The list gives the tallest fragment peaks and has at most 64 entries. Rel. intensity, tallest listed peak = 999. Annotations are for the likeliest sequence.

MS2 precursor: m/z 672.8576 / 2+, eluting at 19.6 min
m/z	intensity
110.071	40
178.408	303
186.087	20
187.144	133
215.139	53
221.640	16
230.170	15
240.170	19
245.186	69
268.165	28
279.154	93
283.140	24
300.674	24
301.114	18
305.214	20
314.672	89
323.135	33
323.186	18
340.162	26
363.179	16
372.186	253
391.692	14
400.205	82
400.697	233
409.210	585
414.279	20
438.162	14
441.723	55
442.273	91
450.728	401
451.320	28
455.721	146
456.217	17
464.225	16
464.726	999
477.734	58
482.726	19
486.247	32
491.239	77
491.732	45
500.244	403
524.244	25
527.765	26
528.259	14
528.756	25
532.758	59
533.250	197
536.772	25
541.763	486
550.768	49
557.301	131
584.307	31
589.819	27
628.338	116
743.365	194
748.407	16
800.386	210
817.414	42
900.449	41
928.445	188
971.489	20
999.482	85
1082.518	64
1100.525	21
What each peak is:
mz,ion
110.071,H immonium
186.087,int(GQ)
187.144,int(TL-CO)
215.139,int(TL)
245.186,y2
301.114,int(DGQ)
305.214,tag ion
391.692,b5-H2O++
400.697,b5++
414.279,a1
442.273,b1
455.721,b6-H2O++
456.217,b6-NH3++
464.726,b6++
491.239,b7-H2O++
491.732,b7-NH3++
500.244,b7++
541.763,b8-H2O++
550.768,b8++
557.301,b2
628.338,b3
743.365,b4
800.386,b5
900.449,a6
928.445,b6
971.489,a7
999.482,b7
1082.518,b8-H2O
1100.525,b8
Candidate peptides:
* [TMTpro]-HDADGQATLL | very high
Modifications: a TMTpro tag on the N-terminus
Calculated mass: 1343.7006 Da
Share of listed intensity explained: 59%
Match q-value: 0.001
From protein: 26S proteasome non-ATPase regulatory subunit 3 (PSMD3, O43242)
Precursor neutral mass: 1343.701 Da
Peptide ends: one end was not made by the enzyme
Stretches of unproven order: none

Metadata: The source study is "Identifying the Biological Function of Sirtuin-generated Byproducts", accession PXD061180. The sample analysed here came from Homo sapiens. Sample details: strain: HCT116; material: cell lysate; extract: soluble fraction after 48-58 °C heat gradient; multiplexed treatments: water control, O-acetyl-ADP-ribose, ADP-ribose, nicotinamide, NAD, AMP (1 mM each). The sample was digested using trypsin. Instrument: Orbitrap Fusion Lumos (fragmentation by HCD).